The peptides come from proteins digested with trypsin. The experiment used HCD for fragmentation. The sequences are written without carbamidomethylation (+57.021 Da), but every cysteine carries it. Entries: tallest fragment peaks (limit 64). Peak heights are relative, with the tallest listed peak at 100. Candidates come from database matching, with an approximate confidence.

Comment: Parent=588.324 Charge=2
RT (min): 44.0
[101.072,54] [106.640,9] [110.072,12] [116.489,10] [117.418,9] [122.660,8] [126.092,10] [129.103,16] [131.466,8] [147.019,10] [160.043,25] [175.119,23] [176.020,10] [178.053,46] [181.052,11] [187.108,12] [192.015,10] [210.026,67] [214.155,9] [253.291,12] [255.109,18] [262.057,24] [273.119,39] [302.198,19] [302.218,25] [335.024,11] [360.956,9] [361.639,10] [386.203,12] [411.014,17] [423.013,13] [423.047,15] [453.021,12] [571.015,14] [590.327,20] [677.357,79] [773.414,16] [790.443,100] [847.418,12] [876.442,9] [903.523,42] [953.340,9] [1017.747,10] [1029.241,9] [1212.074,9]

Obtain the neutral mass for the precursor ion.
Take the m/z, subtract 1.00728, multiply what remains by 2, and you get 1174.633 Da.

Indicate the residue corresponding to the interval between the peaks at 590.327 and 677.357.
The gap amounts to 87.030; the matching residue is serine (S) at residue mass 87.032.

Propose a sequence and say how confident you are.
GSQILSLNSTR [99%]

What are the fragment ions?
| m/z | ion |
|---|---|
| 101.072 | Imm-Q |
| 175.119 | y1 |
| 255.109 | b3-H2O |
| 273.119 | b3 |
| 386.203 | b4 |
| 590.327 | y5 |
| 677.357 | y6 |
| 773.414 | y7-NH3 |
| 790.443 | y7 |
| 903.523 | y8 |

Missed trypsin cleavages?
The peptide contains none.